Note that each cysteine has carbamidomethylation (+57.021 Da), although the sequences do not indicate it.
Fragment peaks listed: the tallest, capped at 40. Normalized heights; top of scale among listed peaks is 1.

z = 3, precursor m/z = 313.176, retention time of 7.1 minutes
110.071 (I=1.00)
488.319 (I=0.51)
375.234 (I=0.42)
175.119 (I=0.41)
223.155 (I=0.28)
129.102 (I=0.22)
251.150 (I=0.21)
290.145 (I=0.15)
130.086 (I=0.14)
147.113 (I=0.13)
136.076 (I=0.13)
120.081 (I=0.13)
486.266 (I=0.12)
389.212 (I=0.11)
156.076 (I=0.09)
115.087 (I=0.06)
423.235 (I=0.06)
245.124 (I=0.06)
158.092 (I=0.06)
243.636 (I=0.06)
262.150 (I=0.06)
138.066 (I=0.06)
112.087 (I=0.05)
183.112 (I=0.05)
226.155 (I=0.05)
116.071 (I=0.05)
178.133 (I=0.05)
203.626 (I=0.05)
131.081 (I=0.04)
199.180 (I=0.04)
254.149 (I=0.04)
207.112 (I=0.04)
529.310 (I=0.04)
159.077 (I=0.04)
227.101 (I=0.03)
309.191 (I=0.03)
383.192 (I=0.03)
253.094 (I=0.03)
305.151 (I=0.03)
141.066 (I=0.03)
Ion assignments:
112.09	immonium R-NH3
158.09	y1-NH3
175.12	y1
226.16	b2
243.64	y4++
290.15	y2
389.21	y3
486.27	y4
Possible peptides:
  PKPEPVDR (99%)
Modifications: none | Explained intensity: 19% | Bond coverage: 5 of 7 | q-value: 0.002 | Residues whose order the peaks leave open: P1-K2, P3-E4

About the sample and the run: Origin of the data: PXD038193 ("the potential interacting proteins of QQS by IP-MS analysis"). The sample was taken from Arabidopsis thaliana. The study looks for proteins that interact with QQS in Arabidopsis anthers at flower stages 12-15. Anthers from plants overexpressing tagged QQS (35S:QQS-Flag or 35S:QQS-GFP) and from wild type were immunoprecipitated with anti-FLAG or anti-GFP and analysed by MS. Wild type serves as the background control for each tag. Sample details: material: anthers; time: flower stage 12-15; genotype: QQS overexpression (35S:QQS-Flag); extract: anti-FLAG immunoprecipitation. Proteins were digested with trypsin. Spectra were acquired by HCD fragmentation; the instrument was LTQ.